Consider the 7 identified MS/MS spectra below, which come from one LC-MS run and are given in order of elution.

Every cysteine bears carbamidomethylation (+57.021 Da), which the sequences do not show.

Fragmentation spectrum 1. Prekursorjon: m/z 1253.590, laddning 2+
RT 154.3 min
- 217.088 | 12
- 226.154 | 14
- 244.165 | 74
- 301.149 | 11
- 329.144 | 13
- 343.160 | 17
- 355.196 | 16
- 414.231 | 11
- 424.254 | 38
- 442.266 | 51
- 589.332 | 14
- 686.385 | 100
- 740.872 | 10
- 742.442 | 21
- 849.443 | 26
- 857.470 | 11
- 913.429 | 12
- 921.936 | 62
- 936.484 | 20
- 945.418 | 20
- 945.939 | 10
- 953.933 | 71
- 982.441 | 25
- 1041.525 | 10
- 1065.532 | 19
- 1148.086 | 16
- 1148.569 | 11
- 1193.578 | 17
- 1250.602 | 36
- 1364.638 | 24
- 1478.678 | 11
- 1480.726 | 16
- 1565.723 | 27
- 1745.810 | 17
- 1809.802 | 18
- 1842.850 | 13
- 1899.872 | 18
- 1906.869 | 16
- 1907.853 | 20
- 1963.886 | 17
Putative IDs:
1. IGGDVTGPPM(ox)SNNGGAESYPFPTPK, fairly confident
Monoisotopic mass: 2505.1482 Da
Protein's organism: Danio rerio
Annotated peaks:
- 217.088 | 12 = unassigned
- 226.154 | 14 = y2-H2O
- 244.165 | 74 = y2
- 301.149 | 11 = unassigned
- 329.144 | 13 = int(GGDV)
- 343.160 | 17 = b4
- 355.196 | 16 = int(VTGP)
- 414.231 | 11 = unassigned
- 424.254 | 38 = y4-H2O
- 442.266 | 51 = y4
- 589.332 | 14 = y5
- 686.385 | 100 = y6
- 740.872 | 10 = unassigned
- 742.442 | 21 = unassigned
- 849.443 | 26 = y7
- 857.470 | 11 = unassigned
- 913.429 | 12 = unassigned
- 921.936 | 62 = y18-CH4SO++
- 936.484 | 20 = y8
- 945.418 | 20 = y18-NH3++
- 945.939 | 10 = unassigned
- 953.933 | 71 = y18++
- 982.441 | 25 = y19++
- 1041.525 | 10 = unassigned
- 1065.532 | 19 = y9
- 1148.086 | 16 = unassigned
- 1148.569 | 11 = unassigned
- 1193.578 | 17 = y11
- 1250.602 | 36 = y12
- 1364.638 | 24 = y13
- 1478.678 | 11 = y14
- 1480.726 | 16 = unassigned
- 1565.723 | 27 = y15
- 1745.810 | 17 = y17-CH4SO
- 1809.802 | 18 = y17
- 1842.850 | 13 = y18-CH4SO
- 1899.872 | 18 = y19-CH4SO
- 1906.869 | 16 = y18
- 1907.853 | 20 = unassigned
- 1963.886 | 17 = y19

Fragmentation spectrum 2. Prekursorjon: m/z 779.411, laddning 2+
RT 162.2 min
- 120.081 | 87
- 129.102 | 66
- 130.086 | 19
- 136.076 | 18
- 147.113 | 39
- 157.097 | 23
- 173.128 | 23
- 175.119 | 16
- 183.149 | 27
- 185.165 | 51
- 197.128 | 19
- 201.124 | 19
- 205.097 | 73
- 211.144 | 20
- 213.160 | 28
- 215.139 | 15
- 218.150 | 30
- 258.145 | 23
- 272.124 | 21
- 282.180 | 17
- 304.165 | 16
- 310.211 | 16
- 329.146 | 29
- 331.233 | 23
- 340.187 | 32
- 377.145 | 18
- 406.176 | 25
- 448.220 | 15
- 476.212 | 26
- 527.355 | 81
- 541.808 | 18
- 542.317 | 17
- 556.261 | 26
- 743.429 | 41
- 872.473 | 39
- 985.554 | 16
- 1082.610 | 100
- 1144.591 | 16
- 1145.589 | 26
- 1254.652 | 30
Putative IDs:
1. FGVGDPLESEPVIAK, confident
Monoisotopic mass: 1556.8086 Da
Protein's organism: Danio rerio
Annotated peaks:
- 120.081 | 87 = F immonium
- 129.102 | 66 = y1-H2O
- 130.086 | 19 = y1-NH3
- 136.076 | 18 = unassigned
- 147.113 | 39 = y1
- 157.097 | 23 = int(GV)
- 173.128 | 23 = unassigned
- 175.119 | 16 = unassigned
- 183.149 | 27 = int(PL-CO)
- 185.165 | 51 = int(VI-CO)
- 197.128 | 19 = int(PV)
- 201.124 | 19 = y2-NH3
- 205.097 | 73 = b2
- 211.144 | 20 = int(PL)
- 213.160 | 28 = int(VI)
- 215.139 | 15 = unassigned
- 218.150 | 30 = y2
- 258.145 | 23 = unassigned
- 272.124 | 21 = int(VGD)
- 282.180 | 17 = unassigned
- 304.165 | 16 = b3
- 310.211 | 16 = int(PVI)
- 329.146 | 29 = int(GVGD)
- 331.233 | 23 = y3
- 340.187 | 32 = int(PLE)
- 377.145 | 18 = unassigned
- 406.176 | 25 = unassigned
- 448.220 | 15 = a5
- 476.212 | 26 = b5
- 527.355 | 81 = y5
- 541.808 | 18 = y10++
- 542.317 | 17 = unassigned
- 556.261 | 26 = int(PLESE)
- 743.429 | 41 = y7
- 872.473 | 39 = y8
- 985.554 | 16 = y9
- 1082.610 | 100 = y10
- 1144.591 | 16 = unassigned
- 1145.589 | 26 = unassigned
- 1254.652 | 30 = y12

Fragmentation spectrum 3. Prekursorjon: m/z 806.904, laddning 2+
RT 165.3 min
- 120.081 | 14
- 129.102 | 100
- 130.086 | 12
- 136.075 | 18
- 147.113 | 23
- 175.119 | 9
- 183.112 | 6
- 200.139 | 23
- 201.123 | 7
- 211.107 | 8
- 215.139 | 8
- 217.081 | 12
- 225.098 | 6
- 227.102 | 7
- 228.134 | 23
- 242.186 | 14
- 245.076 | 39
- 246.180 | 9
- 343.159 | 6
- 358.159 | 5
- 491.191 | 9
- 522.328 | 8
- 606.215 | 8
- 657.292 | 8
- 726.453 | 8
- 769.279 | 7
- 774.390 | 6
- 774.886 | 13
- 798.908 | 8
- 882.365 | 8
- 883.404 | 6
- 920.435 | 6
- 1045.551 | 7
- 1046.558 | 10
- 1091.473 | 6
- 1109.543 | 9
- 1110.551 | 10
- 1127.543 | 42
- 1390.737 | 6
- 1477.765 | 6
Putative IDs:
1. DELKPFMDDYLVK, confident
Monoisotopic mass: 1611.7854 Da
Protein's organism: Danio rerio
Annotated peaks:
- 120.081 | 14 = F immonium
- 129.102 | 100 = y1-H2O
- 130.086 | 12 = y1-NH3
- 136.075 | 18 = Y immonium
- 147.113 | 23 = y1
- 175.119 | 9 = unassigned
- 183.112 | 6 = unassigned
- 200.139 | 23 = unassigned
- 201.123 | 7 = unassigned
- 211.107 | 8 = unassigned
- 215.139 | 8 = unassigned
- 217.081 | 12 = a2
- 225.098 | 6 = unassigned
- 227.102 | 7 = unassigned
- 228.134 | 23 = unassigned
- 242.186 | 14 = unassigned
- 245.076 | 39 = b2
- 246.180 | 9 = y2
- 343.159 | 6 = unassigned
- 358.159 | 5 = b3
- 491.191 | 9 = int(PFMD)
- 522.328 | 8 = y4
- 606.215 | 8 = unassigned
- 657.292 | 8 = unassigned
- 726.453 | 8 = unassigned
- 769.279 | 7 = unassigned
- 774.390 | 6 = unassigned
- 774.886 | 13 = unassigned
- 798.908 | 8 = unassigned
- 882.365 | 8 = unassigned
- 883.404 | 6 = unassigned
- 920.435 | 6 = unassigned
- 1045.551 | 7 = unassigned
- 1046.558 | 10 = unassigned
- 1091.473 | 6 = b9
- 1109.543 | 9 = unassigned
- 1110.551 | 10 = unassigned
- 1127.543 | 42 = y9
- 1390.737 | 6 = unassigned
- 1477.765 | 6 = unassigned

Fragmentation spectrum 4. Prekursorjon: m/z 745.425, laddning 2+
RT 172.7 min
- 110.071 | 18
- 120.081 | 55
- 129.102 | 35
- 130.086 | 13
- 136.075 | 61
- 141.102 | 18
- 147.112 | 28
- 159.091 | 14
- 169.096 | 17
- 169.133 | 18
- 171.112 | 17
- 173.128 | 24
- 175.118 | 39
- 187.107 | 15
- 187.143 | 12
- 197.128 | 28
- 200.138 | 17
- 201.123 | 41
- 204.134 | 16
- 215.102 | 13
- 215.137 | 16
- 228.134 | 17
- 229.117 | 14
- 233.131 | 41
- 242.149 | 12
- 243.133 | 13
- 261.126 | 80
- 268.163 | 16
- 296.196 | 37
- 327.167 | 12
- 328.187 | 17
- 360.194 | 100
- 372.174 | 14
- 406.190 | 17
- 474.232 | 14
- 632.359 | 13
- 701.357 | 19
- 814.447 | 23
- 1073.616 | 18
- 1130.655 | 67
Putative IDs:
1. M(ox)LVPTQFVGAIIGK, fairly confident
Monoisotopic mass: 1488.8374 Da
Protein's organism: Danio rerio
Annotated peaks:
- 110.071 | 18 = unassigned
- 120.081 | 55 = F immonium
- 129.102 | 35 = y1-H2O
- 130.086 | 13 = y1-NH3
- 136.075 | 61 = unassigned
- 141.102 | 18 = unassigned
- 147.112 | 28 = y1
- 159.091 | 14 = unassigned
- 169.096 | 17 = unassigned
- 169.133 | 18 = unassigned
- 171.112 | 17 = unassigned
- 173.128 | 24 = unassigned
- 175.118 | 39 = unassigned
- 187.107 | 15 = y2-NH3
- 187.143 | 12 = unassigned
- 197.128 | 28 = b2-CH4SO
- 200.138 | 17 = unassigned
- 201.123 | 41 = unassigned
- 204.134 | 16 = y2
- 215.102 | 13 = unassigned
- 215.137 | 16 = unassigned
- 228.134 | 17 = int(VGA)
- 229.117 | 14 = unassigned
- 233.131 | 41 = a2
- 242.149 | 12 = int(GAI)
- 243.133 | 13 = unassigned
- 261.126 | 80 = b2
- 268.163 | 16 = unassigned
- 296.196 | 37 = b3-CH4SO
- 327.167 | 12 = int(PTQ)
- 328.187 | 17 = unassigned
- 360.194 | 100 = b3
- 372.174 | 14 = unassigned
- 406.190 | 17 = unassigned
- 474.232 | 14 = int(PTQF)
- 632.359 | 13 = unassigned
- 701.357 | 19 = unassigned
- 814.447 | 23 = unassigned
- 1073.616 | 18 = unassigned
- 1130.655 | 67 = y11

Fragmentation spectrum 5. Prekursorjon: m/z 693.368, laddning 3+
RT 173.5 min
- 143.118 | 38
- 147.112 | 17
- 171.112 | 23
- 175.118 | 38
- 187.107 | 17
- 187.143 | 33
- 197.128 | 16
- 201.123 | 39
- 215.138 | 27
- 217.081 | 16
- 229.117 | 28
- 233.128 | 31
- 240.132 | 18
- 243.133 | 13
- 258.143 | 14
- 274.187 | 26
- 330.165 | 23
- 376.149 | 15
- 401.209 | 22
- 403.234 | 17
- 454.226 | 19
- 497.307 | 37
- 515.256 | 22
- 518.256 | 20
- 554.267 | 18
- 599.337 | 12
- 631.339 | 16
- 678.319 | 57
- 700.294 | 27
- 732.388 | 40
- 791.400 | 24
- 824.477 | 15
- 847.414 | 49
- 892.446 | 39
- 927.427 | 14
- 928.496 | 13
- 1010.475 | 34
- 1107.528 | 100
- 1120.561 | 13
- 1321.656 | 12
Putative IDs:
1. HGTGEAFINLDVIDVPGPVK, fairly confident
Monoisotopic mass: 2077.0844 Da
Protein's organism: Danio rerio
Annotated peaks:
- 143.118 | 38 = unassigned
- 147.112 | 17 = y1
- 171.112 | 23 = unassigned
- 175.118 | 38 = unassigned
- 187.107 | 17 = unassigned
- 187.143 | 33 = unassigned
- 197.128 | 16 = unassigned
- 201.123 | 39 = unassigned
- 215.138 | 27 = unassigned
- 217.081 | 16 = unassigned
- 229.117 | 28 = unassigned
- 233.128 | 31 = unassigned
- 240.132 | 18 = unassigned
- 243.133 | 13 = unassigned
- 258.143 | 14 = unassigned
- 274.187 | 26 = unassigned
- 330.165 | 23 = unassigned
- 376.149 | 15 = unassigned
- 401.209 | 22 = unassigned
- 403.234 | 17 = unassigned
- 454.226 | 19 = unassigned
- 497.307 | 37 = y5
- 515.256 | 22 = unassigned
- 518.256 | 20 = unassigned
- 554.267 | 18 = unassigned
- 599.337 | 12 = unassigned
- 631.339 | 16 = unassigned
- 678.319 | 57 = unassigned
- 700.294 | 27 = b7
- 732.388 | 40 = unassigned
- 791.400 | 24 = b15++
- 824.477 | 15 = y8
- 847.414 | 49 = unassigned
- 892.446 | 39 = unassigned
- 927.427 | 14 = b9
- 928.496 | 13 = unassigned
- 1010.475 | 34 = unassigned
- 1107.528 | 100 = unassigned
- 1120.561 | 13 = unassigned
- 1321.656 | 12 = unassigned

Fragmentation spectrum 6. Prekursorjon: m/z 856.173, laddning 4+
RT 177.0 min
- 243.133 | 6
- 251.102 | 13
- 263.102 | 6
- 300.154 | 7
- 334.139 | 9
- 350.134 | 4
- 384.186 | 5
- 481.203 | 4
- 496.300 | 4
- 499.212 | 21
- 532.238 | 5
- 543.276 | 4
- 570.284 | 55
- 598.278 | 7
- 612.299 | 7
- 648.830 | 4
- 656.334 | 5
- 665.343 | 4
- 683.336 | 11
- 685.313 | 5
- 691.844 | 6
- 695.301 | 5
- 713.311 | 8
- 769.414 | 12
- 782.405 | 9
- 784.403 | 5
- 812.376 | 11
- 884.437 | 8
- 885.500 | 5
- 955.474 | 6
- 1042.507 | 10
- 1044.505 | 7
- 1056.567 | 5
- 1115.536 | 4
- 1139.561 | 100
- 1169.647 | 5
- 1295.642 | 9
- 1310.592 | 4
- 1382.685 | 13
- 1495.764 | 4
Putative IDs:
1. SYIEGYVPSQADIAVFDALSGVPSADLCHALR, fairly confident
Monoisotopic mass: 3420.6660 Da
Protein's organism: Danio rerio
Annotated peaks:
- 243.133 | 6 = int(IE)
- 251.102 | 13 = b2
- 263.102 | 6 = int(FD)
- 300.154 | 7 = int(IEG)
- 334.139 | 9 = int(FDA)
- 350.134 | 4 = int(EGY)
- 384.186 | 5 = int(PSQA)
- 481.203 | 4 = unassigned
- 496.300 | 4 = y4
- 499.212 | 21 = int(PSQAD)
- 532.238 | 5 = b5-H2O
- 543.276 | 4 = unassigned
- 570.284 | 55 = y10++
- 598.278 | 7 = unassigned
- 612.299 | 7 = int(PSQADI)
- 648.830 | 4 = unassigned
- 656.334 | 5 = y5
- 665.343 | 4 = unassigned
- 683.336 | 11 = y13-NH3++
- 685.313 | 5 = a6
- 691.844 | 6 = y13++
- 695.301 | 5 = b6-H2O
- 713.311 | 8 = b6
- 769.414 | 12 = y6
- 782.405 | 9 = unassigned
- 784.403 | 5 = unassigned
- 812.376 | 11 = b7
- 884.437 | 8 = y7
- 885.500 | 5 = unassigned
- 955.474 | 6 = y8
- 1042.507 | 10 = y9
- 1044.505 | 7 = unassigned
- 1056.567 | 5 = unassigned
- 1115.536 | 4 = unassigned
- 1139.561 | 100 = y10
- 1169.647 | 5 = unassigned
- 1295.642 | 9 = y12
- 1310.592 | 4 = b12
- 1382.685 | 13 = y13
- 1495.764 | 4 = y14

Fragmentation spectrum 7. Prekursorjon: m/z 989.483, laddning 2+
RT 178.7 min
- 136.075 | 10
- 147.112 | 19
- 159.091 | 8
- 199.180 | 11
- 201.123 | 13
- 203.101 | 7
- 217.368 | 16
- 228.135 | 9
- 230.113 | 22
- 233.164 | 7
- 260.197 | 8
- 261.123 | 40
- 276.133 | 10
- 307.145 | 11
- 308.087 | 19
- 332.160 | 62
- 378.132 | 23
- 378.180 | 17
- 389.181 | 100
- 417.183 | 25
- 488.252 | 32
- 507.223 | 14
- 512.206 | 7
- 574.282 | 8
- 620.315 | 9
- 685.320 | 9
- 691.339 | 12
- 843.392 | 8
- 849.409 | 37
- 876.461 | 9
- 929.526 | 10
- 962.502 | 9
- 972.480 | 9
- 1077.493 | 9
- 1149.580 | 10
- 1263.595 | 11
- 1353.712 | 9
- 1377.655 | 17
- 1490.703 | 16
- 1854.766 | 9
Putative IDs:
1. (ac)-AFAGVLNDADISAALEACK, confident
Monoisotopic mass: 1976.9513 Da
Protein's organism: Danio rerio
Annotated peaks:
- 136.075 | 10 = unassigned
- 147.112 | 19 = y1
- 159.091 | 8 = unassigned
- 199.180 | 11 = unassigned
- 201.123 | 13 = int(IS)
- 203.101 | 7 = unassigned
- 217.368 | 16 = unassigned
- 228.135 | 9 = int(LN)
- 230.113 | 22 = int(SAA)
- 233.164 | 7 = unassigned
- 260.197 | 8 = unassigned
- 261.123 | 40 = b2
- 276.133 | 10 = int(FAG)
- 307.145 | 11 = y2
- 308.087 | 19 = unassigned
- 332.160 | 62 = b3
- 378.132 | 23 = unassigned
- 378.180 | 17 = y3
- 389.181 | 100 = b4
- 417.183 | 25 = unassigned
- 488.252 | 32 = b5
- 507.223 | 14 = y4
- 512.206 | 7 = unassigned
- 574.282 | 8 = unassigned
- 620.315 | 9 = y5
- 685.320 | 9 = unassigned
- 691.339 | 12 = y6
- 843.392 | 8 = unassigned
- 849.409 | 37 = y8
- 876.461 | 9 = unassigned
- 929.526 | 10 = unassigned
- 962.502 | 9 = y9
- 972.480 | 9 = unassigned
- 1077.493 | 9 = unassigned
- 1149.580 | 10 = unassigned
- 1263.595 | 11 = y12
- 1353.712 | 9 = unassigned
- 1377.655 | 17 = y13
- 1490.703 | 16 = y14
- 1854.766 | 9 = unassigned

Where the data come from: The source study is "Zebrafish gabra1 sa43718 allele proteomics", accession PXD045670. The specimen is from Danio rerio. Sample conditions: material: whole brain homogenate. Enzyme: trypsin. Instrument of acquisition: Q Exactive.